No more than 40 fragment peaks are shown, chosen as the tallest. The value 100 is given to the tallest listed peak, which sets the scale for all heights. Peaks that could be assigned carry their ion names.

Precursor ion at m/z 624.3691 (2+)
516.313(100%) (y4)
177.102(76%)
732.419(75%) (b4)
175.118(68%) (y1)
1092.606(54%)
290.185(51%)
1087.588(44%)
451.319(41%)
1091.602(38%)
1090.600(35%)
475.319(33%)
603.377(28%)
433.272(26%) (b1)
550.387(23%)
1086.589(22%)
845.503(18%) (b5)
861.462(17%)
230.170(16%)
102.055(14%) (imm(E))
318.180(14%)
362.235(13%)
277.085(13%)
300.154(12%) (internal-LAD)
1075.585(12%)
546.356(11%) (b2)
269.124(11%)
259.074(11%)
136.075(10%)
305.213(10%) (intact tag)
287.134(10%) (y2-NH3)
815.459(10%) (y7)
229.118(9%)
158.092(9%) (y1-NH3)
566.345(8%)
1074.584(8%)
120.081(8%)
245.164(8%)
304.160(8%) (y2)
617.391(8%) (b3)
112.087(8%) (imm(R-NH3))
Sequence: [+304.2071]-QLADLVER
Estimated probability: 99%
Lower-ranked matches: none
Modified residues: a TMTpro tag on the N-terminus
Intensity explained: 39%
From protein: Retinaldehyde dehydrogenase 3 (ALDH1A3, P47895)
Protein positions: 102-109
Organism: Homo sapiens
Neutral mass: 1246.724 Da
Termini: one end was not made by the enzyme
Residues the ladder does not order: none

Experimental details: Sample: Homo sapiens. The sample: strain: PC3; fraction: 7. Digestion enzyme: trypsin. Note that the data were acquired on Q Exactive with HCD fragmentation.